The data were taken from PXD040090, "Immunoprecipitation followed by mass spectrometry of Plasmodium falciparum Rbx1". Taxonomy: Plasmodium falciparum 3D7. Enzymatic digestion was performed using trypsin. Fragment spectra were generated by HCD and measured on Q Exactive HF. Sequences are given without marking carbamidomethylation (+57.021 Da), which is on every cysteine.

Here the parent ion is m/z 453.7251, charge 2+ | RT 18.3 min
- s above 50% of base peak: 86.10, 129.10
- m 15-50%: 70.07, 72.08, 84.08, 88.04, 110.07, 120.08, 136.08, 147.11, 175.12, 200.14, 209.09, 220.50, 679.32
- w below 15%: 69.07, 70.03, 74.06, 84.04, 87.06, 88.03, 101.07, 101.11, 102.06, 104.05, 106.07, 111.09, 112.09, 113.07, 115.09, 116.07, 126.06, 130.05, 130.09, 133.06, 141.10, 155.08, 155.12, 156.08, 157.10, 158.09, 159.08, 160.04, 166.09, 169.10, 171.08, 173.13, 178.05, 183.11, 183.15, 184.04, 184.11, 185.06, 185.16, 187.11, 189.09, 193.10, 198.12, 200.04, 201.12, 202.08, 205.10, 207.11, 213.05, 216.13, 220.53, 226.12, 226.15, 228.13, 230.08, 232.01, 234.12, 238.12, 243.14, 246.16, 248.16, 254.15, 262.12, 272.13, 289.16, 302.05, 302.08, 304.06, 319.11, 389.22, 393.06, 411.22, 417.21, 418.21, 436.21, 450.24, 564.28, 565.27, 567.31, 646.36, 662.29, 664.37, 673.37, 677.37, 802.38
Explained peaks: Imm-E-H2O 84.04, Imm-L/I 86.10, a1 87.06, Imm-E 102.06, Imm-R-NH3 112.09, Imm-F 120.08, y1-NH3 158.09, y1 175.12, a2 200.14, b2 228.13, y2-NH3 272.13, y2 289.16, y3 418.21, y4 565.27, y5-NH3 662.29, y5 679.32
Proposed peptide: NINFENR (confidence 95%)
Elemental formula: C38H59N13O13 | Monoisotopic mass: 905.4355 Da | Precursor mass error: +0.1 ppm | Matched intensity: 31% | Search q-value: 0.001 | Species: Plasmodium falciparum | Order taken from the database: N1-I2